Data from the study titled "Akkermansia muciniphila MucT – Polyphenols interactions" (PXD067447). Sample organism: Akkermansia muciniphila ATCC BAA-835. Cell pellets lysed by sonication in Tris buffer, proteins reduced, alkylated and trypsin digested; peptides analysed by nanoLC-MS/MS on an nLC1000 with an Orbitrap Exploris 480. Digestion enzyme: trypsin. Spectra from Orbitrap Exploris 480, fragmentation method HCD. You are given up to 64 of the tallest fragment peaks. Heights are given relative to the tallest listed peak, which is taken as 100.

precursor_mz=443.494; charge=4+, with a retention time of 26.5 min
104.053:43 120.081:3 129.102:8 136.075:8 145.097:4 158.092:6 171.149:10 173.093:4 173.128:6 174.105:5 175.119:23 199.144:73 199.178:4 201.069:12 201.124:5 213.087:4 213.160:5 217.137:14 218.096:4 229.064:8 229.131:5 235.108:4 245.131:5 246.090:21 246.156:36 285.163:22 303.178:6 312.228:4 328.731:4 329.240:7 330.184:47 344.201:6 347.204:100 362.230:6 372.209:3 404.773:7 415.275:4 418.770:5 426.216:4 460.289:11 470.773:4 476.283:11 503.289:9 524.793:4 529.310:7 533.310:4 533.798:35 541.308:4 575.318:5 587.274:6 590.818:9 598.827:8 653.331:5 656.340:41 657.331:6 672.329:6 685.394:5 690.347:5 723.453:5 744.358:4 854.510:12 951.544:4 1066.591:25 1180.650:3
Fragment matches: y_1 at 175.119; y_2 at 246.156; y_3 at 347.204; y_3++ at 174.105; y_4 at 460.289; y_5 at 575.318; y_6 at 690.347; b_2 at 246.090; b_9++ at 541.308; b_10++ at 598.827; b_11++ at 656.340; y_1-NH3 at 158.092; y_2-NH3 at 229.131; y_6-H2O at 672.329; b_2-NH3 at 229.064; a_2 at 218.096; int TA-CO at 145.097; int TA at 173.093; int PD at 213.087; int PDKRII at 723.453; Imm-M at 104.053
Proposed sequence: MNPDKRIIIDDLTAR
Assignment confidence: near certain, 99%
Elemental formula: C75H131N23O24S
Calculated mass: 1769.9458 Da
Explained intensity: 44%
Cleavages seen: 7 of 14
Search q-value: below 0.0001
Protein: Large ribosomal subunit protein uL10 (rplJ, B2UQY4)
Residues: 1-15
Order taken from the database: M1-N2, P3-I9